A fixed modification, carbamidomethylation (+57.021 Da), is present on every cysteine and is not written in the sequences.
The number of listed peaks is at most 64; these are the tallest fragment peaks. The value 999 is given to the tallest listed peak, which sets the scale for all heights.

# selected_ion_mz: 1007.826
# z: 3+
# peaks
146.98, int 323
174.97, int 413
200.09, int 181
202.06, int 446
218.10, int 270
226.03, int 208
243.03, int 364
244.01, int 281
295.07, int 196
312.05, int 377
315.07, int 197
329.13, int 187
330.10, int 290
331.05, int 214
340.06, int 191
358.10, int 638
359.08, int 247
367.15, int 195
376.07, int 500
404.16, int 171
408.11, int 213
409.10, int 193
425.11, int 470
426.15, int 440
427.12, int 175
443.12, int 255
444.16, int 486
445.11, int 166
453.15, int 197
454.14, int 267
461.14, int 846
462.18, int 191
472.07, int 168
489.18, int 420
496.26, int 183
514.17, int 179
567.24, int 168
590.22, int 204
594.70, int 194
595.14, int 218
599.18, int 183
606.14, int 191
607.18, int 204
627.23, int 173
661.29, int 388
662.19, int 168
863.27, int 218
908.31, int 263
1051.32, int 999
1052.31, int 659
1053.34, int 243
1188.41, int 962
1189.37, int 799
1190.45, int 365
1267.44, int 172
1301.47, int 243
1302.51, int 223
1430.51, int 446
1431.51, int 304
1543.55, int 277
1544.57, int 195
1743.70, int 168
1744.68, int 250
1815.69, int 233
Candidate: SSSNIYNQSLIASLIEIHGMSDAEGWAK, probability 0.99
PTMs: none; Chemical formula: C131H205N35O45S; Calculated mass: 3020.4550 Da; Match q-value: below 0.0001; Protein match: Extracellular solute-binding protein, family 1 (Tery_3377, Q10Z45); Organism: Trichodesmium erythraeum; Measured neutral mass: 3020.456 Da; Order not fixed by the main ion series: S3-N4, Y6-A12, S13-L14, G19-M20, S21-D22
Explained peaks: y1 (146.98), b2 (174.97), y2-H2O (200.09), y2 (218.10), b4-H2O (358.10), b4 (376.07), y3 (404.16), y4-H2O (443.12), y4-NH3 (444.16), y4-NH3 isotope (445.11), y4 (461.14), y4 isotope (462.18), b5-NH3 (472.07), b5 (489.18), y5 (590.22), y11++ (594.70), y6 (661.29), y6 isotope (662.19), y8 (863.27), y17++ or b17-H2O++ (908.31), y10 (1051.32), y10 isotope (1052.31), y11 (1188.41), y11 isotope (1189.37), y23++ (1267.44), y12 (1301.47), y12 isotope (1302.51), y13 (1430.51), y13 isotope (1431.51), y14 (1543.55), y14 isotope (1544.57), y16 (1743.70)

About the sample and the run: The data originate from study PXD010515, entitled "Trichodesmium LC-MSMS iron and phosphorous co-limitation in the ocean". organism=Trichodesmium erythraeum IMS101. Recorded for this sample: strain: IMS101. Proteins were digested with trypsin. The peptides were measured on Orbitrap Fusion. Low-resolution MS/MS; allow 0.5 m/z on fragment masses.